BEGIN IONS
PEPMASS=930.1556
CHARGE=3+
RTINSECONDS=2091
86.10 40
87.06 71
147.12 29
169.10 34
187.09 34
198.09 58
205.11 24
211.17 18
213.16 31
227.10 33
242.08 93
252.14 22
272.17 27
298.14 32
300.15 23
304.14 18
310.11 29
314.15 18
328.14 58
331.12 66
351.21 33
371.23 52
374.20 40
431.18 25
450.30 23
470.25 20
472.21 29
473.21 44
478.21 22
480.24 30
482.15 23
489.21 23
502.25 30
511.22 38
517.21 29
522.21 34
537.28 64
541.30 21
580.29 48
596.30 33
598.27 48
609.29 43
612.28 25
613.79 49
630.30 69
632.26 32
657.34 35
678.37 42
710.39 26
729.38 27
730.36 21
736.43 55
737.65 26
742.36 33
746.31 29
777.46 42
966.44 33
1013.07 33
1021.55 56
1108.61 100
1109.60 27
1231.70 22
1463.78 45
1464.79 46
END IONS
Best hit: N(deam)GSAWLVEPAISVNQIPQLLHFPEK, probability 90%
PTMs: deamidation on N1
Formula: C129H198N32O37
Calculated monoisotopic mass: 2787.4596 Da
Precursor mass error: -5.2 ppm
Explained intensity: 41%
Bond coverage: 8 of 24
Organism: Apis mellifera
Order taken from the database: N1-A4, E8-V13, N14-I16, P17-L20, H21-E24
Peak annotations: 147.12 is y(1), 657.34 is y(5), 1108.61 is y(9), 1463.78 is y(12), 331.12 is b(4), 517.21 is b(5), 630.30 is b(6), 729.38 is b(7), 502.25 is y(4)-H2O, 252.14 is y(4)-NH3(2+), 1021.55 is y(18)-H2O(2+), 242.08 is b(3)-H2O, 612.28 is b(6)-H2O, 489.21 is a(5), 298.14 is internal EPA, 371.23 is internal AISV, 736.43 is internal PQLLHF, 86.10 is immonium L/I, 87.06 is immonium N, 1109.60 is y(9)+i, 1464.79 is y(12)+i

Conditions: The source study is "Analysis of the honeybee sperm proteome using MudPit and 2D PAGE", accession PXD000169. Sample: Apis mellifera. Recorded for this sample: material: sperm; time: adult male, 2-3 weeks after emergence; method: MudPIT, strong cation exchange then C18, Agilent QTOF. Proteins were cut into peptides with trypsin.